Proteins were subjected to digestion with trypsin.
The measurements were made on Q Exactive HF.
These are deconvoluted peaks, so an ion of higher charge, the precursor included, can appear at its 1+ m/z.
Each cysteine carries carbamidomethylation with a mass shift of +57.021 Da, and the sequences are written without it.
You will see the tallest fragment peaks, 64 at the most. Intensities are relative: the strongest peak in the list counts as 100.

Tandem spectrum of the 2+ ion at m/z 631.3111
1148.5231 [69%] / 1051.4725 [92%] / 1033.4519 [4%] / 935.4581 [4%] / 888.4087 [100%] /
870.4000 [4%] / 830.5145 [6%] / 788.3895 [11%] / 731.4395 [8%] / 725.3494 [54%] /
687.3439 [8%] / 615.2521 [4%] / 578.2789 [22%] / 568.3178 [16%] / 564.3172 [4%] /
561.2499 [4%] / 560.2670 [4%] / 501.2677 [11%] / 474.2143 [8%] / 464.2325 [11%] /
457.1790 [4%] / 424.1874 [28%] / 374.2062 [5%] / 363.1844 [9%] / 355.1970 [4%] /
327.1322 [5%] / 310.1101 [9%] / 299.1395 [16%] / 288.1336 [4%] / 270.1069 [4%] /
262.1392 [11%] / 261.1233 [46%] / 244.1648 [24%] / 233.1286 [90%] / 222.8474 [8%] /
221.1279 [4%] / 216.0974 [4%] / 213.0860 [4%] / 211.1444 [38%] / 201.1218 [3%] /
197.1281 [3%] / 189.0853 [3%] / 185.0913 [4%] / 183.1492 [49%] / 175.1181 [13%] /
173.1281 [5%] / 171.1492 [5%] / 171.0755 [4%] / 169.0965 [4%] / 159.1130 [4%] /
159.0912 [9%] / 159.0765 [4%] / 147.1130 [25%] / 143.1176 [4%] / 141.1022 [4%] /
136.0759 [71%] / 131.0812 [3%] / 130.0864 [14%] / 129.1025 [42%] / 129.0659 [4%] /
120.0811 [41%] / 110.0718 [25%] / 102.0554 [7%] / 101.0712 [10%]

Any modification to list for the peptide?
None.

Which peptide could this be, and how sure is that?
LPYYFNTTDK - secure, 99%

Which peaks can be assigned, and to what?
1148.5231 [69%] [y9+] / 1051.4725 [92%] [y8+] / 1033.4519 [4%] [y8-H2O+] / 935.4581 [4%] [none] / 888.4087 [100%] [y7+] /
870.4000 [4%] [y7-H2O+] / 830.5145 [6%] [none] / 788.3895 [11%] [none] / 731.4395 [8%] [none] / 725.3494 [54%] [y6+] /
687.3439 [8%] [none] / 615.2521 [4%] [none] / 578.2789 [22%] [y5+] / 568.3178 [16%] [none] / 564.3172 [4%] [none] /
561.2499 [4%] [y5-NH3+] / 560.2670 [4%] [y5-H2O+] / 501.2677 [11%] [none] / 474.2143 [8%] [none] / 464.2325 [11%] [y4+] /
457.1790 [4%] [none] / 424.1874 [28%] [PYY internal] / 374.2062 [5%] [b3+] / 363.1844 [9%] [y3+] / 355.1970 [4%] [none] /
327.1322 [5%] [YY internal] / 310.1101 [9%] [none] / 299.1395 [16%] [YY-CO internal] / 288.1336 [4%] [none] / 270.1069 [4%] [none] /
262.1392 [11%] [y2+] / 261.1233 [46%] [PY internal] / 244.1648 [24%] [none] / 233.1286 [90%] [PY-CO internal] / 222.8474 [8%] [none] /
221.1279 [4%] [none] / 216.0974 [4%] [NT internal] / 213.0860 [4%] [none] / 211.1444 [38%] [b2+] / 201.1218 [3%] [none] /
197.1281 [3%] [none] / 189.0853 [3%] [none] / 185.0913 [4%] [none] / 183.1492 [49%] [a2+] / 175.1181 [13%] [none] /
173.1281 [5%] [none] / 171.1492 [5%] [none] / 171.0755 [4%] [none] / 169.0965 [4%] [none] / 159.1130 [4%] [none] /
159.0912 [9%] [none] / 159.0765 [4%] [none] / 147.1130 [25%] [y1+] / 143.1176 [4%] [none] / 141.1022 [4%] [none] /
136.0759 [71%] [imm Y] / 131.0812 [3%] [none] / 130.0864 [14%] [y1-NH3+] / 129.1025 [42%] [y1-H2O+] / 129.0659 [4%] [none] /
120.0811 [41%] [imm F] / 110.0718 [25%] [none] / 102.0554 [7%] [none] / 101.0712 [10%] [none]

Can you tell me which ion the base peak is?
That's y7+ at m/z 888.4087, in other words the last 7 residues (YFNTTDK), charge 1+.

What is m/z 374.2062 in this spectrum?
m/z 374.2062 is due to b3+, that is, the first 3 residues (LPY), charge 1+.